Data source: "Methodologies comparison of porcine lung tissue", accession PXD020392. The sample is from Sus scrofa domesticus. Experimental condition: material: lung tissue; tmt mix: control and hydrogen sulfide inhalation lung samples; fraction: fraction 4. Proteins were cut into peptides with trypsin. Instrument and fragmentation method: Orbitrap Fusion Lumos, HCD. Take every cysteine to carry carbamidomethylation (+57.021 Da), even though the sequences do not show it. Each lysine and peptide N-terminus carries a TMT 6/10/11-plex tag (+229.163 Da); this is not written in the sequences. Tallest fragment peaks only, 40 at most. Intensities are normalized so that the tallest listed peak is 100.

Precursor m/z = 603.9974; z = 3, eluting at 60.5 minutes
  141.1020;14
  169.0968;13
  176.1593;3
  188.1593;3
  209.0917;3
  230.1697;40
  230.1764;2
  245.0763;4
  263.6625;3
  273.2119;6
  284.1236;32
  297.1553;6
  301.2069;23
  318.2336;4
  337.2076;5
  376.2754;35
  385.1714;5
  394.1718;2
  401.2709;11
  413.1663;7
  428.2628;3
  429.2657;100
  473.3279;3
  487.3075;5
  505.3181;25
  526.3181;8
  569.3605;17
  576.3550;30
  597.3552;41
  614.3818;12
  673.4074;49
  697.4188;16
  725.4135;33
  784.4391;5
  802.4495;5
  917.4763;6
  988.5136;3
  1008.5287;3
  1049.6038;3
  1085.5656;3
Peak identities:
- 376.2754: y1
- 505.3181: y2
- 576.3550: y3
- 673.4074: y4
- 337.2076: y4 2+
- 802.4495: y5
- 917.4763: y6
- 988.5136: y7
- 1085.5656: y8
- 301.2069: b1
- 429.2657: b2
- 526.3181: b3
- 597.3552: b4
- 725.4135: b5
- 1008.5287: b8
- 487.3075: y2-H2O
- 784.4391: y5-H2O
- 273.2119: a1
- 401.2709: a2
- 569.3605: a4
- 697.4188: a5
- 141.1020: internal-PA-CO
- 169.0968: internal-PA
- 245.0763: internal-DE
- 284.1236: internal-PAD
- 297.1553: internal-QPA
- 413.1663: internal-PADE
- 230.1697: whole tag
Top candidate: AQPAQPADEPAEK
P(correct): 0.99
Theoretical neutral mass: 1808.9674 Da; Backbone bonds with an ion: 12 of 12; Protein match: Proteasome subunit alpha type (PSMA1, A0A8D1HZD4); Neutral mass: 1808.970 Da; Stretches of unproven order: none